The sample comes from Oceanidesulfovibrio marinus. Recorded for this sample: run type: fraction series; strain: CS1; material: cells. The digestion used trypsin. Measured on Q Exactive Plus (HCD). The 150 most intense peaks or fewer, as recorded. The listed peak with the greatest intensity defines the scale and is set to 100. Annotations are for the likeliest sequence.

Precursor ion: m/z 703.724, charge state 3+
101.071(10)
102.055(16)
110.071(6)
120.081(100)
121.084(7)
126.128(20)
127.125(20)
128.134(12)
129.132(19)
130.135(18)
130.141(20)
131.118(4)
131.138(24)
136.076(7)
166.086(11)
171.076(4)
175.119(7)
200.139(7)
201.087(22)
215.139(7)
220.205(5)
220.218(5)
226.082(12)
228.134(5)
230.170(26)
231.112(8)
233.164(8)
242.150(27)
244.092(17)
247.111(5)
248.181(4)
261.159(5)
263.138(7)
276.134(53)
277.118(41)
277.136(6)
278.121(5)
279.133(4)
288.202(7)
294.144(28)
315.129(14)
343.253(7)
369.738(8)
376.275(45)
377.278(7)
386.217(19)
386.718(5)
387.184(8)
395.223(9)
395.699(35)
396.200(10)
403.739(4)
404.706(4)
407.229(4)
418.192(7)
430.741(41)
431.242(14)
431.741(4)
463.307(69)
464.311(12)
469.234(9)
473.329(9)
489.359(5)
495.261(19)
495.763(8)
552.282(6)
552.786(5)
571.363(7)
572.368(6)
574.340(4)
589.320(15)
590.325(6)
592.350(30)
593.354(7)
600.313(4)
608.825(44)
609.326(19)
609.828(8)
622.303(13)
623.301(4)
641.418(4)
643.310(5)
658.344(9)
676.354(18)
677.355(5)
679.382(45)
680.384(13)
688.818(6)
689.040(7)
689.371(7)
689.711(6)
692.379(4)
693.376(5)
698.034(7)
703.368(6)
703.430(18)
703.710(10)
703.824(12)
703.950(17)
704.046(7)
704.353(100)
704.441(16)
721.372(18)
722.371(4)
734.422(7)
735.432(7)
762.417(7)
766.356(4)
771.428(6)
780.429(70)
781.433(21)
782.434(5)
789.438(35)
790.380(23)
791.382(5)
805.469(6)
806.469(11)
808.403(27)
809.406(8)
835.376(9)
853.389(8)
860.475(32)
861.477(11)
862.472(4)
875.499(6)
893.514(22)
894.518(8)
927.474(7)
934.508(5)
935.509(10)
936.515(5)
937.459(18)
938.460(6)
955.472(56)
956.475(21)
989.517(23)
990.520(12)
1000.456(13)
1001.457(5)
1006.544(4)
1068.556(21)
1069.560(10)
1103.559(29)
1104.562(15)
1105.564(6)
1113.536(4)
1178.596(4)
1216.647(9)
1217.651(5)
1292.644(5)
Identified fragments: 376.275 = y1 +K[TMT6plex]; 463.307 = y2 +S; 592.350 = y3 +E; 679.382 = y4 +S; 780.429 = y5 +T; 893.514 = y6 +L; 589.320 = b3 +[TMT6plex]-EMV; 676.354 = b4 +S; 789.438 = b5 +L; 860.475 = b6 +A; 989.517 = b7 +E; 1103.559 = b8 +N; 1216.647 = b9 +L; 574.340 = y3-H2O; 762.417 = y5-H2O; 875.499 = y6-H2O; 658.344 = b4-H2O; 771.428 = b5-H2O; 315.129 = int AEN; 102.055 = imm. E; 230.170 = whole tag; 126.128 = reporter; 127.125 = reporter; 128.134 = reporter; 129.132 = reporter; 130.135 = reporter; 130.141 = reporter; 131.138 = reporter; 377.278 = y1 M+1; 464.311 = y2 M+1; 590.325 = b3 M+1; 593.354 = y3 M+1; 677.355 = b4 M+1; 680.384 = y4 M+1; 781.433 = y5 M+1; 782.434 = y5 M+2; 861.477 = b6 M+1; 894.518 = y6 M+1; 990.520 = b7 M+1; 1104.562 = b8 M+1; 1105.564 = b8 M+2; 1217.651 = b9 M+1
Ranked matches:
#1 [TMT6plex]-EMVSLAENLLTSESK[TMT6plex]	secure
PTMs: a TMT 6/10/11-plex tag on the N-terminus and a TMT 6/10/11-plex tag on K15
Molecular formula: C85[13C]8H159N19[15N]2O31S
Monoisotopic mass: 2108.1441 Da
Bond coverage: 12 of 14
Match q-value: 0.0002
Neutral mass: 2108.150 Da
Residues whose order the peaks leave open: E1-V3